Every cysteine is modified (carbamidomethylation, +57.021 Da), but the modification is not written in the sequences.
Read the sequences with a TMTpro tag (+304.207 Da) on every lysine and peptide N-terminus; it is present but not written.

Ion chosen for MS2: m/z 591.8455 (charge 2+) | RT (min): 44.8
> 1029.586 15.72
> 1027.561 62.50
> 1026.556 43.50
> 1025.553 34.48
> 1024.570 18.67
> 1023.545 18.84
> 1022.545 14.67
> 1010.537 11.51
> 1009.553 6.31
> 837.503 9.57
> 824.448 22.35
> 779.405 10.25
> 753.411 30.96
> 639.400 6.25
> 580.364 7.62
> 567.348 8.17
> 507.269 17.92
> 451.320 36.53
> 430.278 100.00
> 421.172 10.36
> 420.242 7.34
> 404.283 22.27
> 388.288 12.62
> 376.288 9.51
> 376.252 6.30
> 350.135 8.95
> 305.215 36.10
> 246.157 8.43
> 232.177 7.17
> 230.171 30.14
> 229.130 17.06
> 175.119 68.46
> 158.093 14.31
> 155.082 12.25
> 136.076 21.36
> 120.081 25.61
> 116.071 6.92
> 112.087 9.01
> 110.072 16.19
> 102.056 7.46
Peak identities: y1 +R 175.119 | y2 +A 246.157 | y4 +AI 430.278 | y7 +YAD 779.405 | b1 +V 404.283 | b2 +Y 567.348 | b4 +AD 753.411 | b5 +A 824.448 | y1-17 158.093 | y2-17 229.130 | a1 376.288 | internal YAD 350.135 | internal YADA 421.172 | R-17 immonium 112.087 | Y immonium 136.076 | intact tag 305.215
Top candidate: VYADAIAR (prob. 99%)
PTMs: only the fixed ones; Precursor mass error: +3.0 ppm; Share of listed intensity explained: 48%; Residues whose order the peaks leave open: A3-D4

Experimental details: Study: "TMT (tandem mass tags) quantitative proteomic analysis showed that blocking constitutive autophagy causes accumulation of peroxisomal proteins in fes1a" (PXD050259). Species: Arabidopsis thaliana. Nine-day-old seedlings were lysed in SDT buffer, digested with trypsin by FASP, and 100 µg peptides per sample were TMT-labelled. The pooled peptides were fractionated and analysed by LC-MS/MS on a Q Exactive HF. Recorded for this sample: material: seedlings; medium: MS solid medium. enzyme=trypsin. Fragment spectra were generated by HCD and measured on Q Exactive HF.